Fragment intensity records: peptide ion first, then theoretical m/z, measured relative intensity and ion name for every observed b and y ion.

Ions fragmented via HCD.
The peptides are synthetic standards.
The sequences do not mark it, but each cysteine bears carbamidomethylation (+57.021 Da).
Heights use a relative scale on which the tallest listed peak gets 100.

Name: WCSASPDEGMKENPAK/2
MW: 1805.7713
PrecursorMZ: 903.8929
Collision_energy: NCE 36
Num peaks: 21
147.113 17 y1
218.150 11 y2
315.203 52 y3
347.117 68 b2
429.246 27 y4
434.149 18 b3
502.247 4 y9 2+
505.186 3 b4
558.288 20 y5
592.218 4 b5
608.287 17 y11 2+
651.803 9 y12 2+
686.383 29 y6
817.424 8 y7
874.445 28 y8
1003.488 31 y9
1118.515 12 y10
1215.567 100 y11
1302.599 28 y12
1373.637 12 y13
1460.669 21 y14

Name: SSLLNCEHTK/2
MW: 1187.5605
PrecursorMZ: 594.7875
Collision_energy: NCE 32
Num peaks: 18
147.113 7 y1
175.071 18 b2
248.160 15 y2
288.155 27 b3
385.219 16 y3
394.671 5 y6 2+
401.239 5 b4
451.213 16 y7 2+
507.755 16 y8 2+
514.262 9 y4
515.282 2 b5
551.271 8 y9 2+
674.293 27 y5
788.336 100 y6
901.420 77 y7
941.415 3 b8
1014.504 16 y8
1042.462 2 b9

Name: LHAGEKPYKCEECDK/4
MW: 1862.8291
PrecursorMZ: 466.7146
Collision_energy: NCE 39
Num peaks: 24
147.113 34 y1
251.150 100 b2
262.140 25 y2
322.187 22 b3
379.209 8 b4
410.171 9 y9 3+
420.647 2 y6 2+
422.170 40 y3
484.694 19 y7 2+
508.251 11 b5
538.569 2 y13 3+
551.213 27 y4
566.226 11 y8 2+
584.256 4 y14 3+
614.752 23 y9 2+
636.346 2 b6
678.800 3 y10 2+
680.256 22 y5
771.832 3 y12 2+
807.350 7 y13 2+
840.286 61 y6
968.381 28 y7
1131.445 15 y8
1228.497 11 y9

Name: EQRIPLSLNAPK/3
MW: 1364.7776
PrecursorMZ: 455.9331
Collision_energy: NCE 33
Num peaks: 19
147.113 9 y1
207.608 2 b3 2+
244.166 77 y2
264.150 10 b4 2+
312.677 20 b5 2+
315.203 18 y3
369.219 1 b6 2+
414.210 27 b3
420.253 5 y8 2+
429.246 31 y4
527.294 41 b4
542.330 21 y5
554.846 8 y10 2+
618.875 3 y11 2+
629.362 100 y6
737.430 5 b6
742.446 18 y7
824.462 4 b7
839.499 12 y8

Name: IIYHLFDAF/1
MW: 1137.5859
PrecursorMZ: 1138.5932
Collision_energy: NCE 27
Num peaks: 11
227.175 3 b2
390.239 3 b3
527.298 94 b4
612.303 3 y5
640.382 100 b5
749.362 38 y6
787.450 43 b6
902.477 68 b7
912.425 30 y7
973.514 59 b8
1025.509 1 y8

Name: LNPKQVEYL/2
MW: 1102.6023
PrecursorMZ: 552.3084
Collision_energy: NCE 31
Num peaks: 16
132.102 43 y1
228.134 80 b2
295.165 77 y2
325.187 3 b3
405.229 8 b7 2+
424.208 3 y3
438.745 30 y7 2+
453.282 28 b4
581.341 11 b5
651.335 3 y5
680.409 9 b6
779.430 6 y6
809.452 55 b7
876.483 100 y7
972.515 11 b8
990.525 4 y8